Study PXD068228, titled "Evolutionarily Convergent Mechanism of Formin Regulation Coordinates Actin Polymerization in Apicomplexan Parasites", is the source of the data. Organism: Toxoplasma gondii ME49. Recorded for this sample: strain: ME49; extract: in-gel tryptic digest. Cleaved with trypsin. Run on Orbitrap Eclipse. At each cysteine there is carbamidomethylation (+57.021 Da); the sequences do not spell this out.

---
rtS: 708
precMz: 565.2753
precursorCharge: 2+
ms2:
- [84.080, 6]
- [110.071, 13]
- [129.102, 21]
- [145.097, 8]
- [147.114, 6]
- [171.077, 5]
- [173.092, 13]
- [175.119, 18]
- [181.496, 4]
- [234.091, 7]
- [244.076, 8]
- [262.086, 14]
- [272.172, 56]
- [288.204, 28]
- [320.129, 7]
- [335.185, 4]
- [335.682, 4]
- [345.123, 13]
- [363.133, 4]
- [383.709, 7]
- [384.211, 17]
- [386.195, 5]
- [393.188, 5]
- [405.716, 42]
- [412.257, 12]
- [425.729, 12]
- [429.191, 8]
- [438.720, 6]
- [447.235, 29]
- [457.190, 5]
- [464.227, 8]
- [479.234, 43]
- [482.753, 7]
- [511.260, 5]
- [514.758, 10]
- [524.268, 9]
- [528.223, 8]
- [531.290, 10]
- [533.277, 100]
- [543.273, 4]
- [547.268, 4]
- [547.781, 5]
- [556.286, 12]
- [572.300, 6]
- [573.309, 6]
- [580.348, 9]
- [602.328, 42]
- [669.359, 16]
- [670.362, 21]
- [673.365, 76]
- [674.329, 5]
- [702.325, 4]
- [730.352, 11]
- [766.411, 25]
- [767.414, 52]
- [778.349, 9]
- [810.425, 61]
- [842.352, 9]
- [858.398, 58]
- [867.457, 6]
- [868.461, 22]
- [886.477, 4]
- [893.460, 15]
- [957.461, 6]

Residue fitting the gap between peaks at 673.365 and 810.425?
The distance between the peaks is 137.060, which fits the residue mass of histidine (H), 137.059.

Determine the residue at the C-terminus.
Residue: arginine (R).

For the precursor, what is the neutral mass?
The expression (m/z − 1.00728) × 2 evaluates to 1128.536 Da.

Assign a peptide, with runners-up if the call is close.
TAM[+15.9949]HAANEIR (0.99)

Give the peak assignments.
m/z 533.277: parent-CH4SO++
m/z 673.365: y6
m/z 810.425: y7
m/z 479.234: y8++
m/z 602.328: y5
m/z 405.716: y7++
m/z 447.235: y8-CH4SO++
m/z 288.204: y2
m/z 175.119: y1
m/z 893.460: y8-CH4SO
m/z 173.092: b2
m/z 110.071: H immonium
m/z 514.758: y9++
m/z 531.290: y4
m/z 778.349: b8-CH4SO
m/z 842.352: b8
m/z 145.097: a2
m/z 528.223: b5
m/z 429.191: a4
m/z 464.227: b5-CH4SO
m/z 320.129: b3
m/z 482.753: y9-CH4SO++
m/z 957.461: y8
m/z 457.190: b4
m/z 393.188: b4-CH4SO